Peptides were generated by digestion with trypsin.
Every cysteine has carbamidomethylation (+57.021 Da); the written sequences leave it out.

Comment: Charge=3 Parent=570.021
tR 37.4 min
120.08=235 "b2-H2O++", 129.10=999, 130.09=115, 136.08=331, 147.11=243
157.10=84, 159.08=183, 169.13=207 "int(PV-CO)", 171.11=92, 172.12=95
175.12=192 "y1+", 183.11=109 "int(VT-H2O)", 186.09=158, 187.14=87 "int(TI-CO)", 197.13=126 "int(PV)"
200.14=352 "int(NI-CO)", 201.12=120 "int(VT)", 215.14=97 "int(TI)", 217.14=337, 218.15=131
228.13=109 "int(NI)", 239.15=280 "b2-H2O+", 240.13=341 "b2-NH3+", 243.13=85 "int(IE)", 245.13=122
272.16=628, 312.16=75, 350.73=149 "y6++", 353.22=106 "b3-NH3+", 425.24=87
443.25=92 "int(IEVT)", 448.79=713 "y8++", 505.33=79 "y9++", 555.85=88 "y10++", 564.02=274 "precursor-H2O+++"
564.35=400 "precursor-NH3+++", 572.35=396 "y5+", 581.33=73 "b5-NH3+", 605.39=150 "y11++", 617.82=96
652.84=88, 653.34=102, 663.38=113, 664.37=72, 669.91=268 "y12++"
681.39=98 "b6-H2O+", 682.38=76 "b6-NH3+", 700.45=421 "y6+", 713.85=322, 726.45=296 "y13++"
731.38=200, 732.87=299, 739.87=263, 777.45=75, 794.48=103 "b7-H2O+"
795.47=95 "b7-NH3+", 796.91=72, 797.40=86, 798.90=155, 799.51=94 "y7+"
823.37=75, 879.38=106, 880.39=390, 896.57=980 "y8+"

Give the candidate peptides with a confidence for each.
QKIEVTIPVKGNIIR (very strong, 99%)

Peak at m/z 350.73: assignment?
The ion at m/z 350.73 is y6++, corresponding to the last 6 residues (KGNIIR), charge 2+.

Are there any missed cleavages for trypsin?
n = 2; after K2 and K10.

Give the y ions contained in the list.
y1, y5, y6, y7, y8, y9, y10, y11, y12 and y13.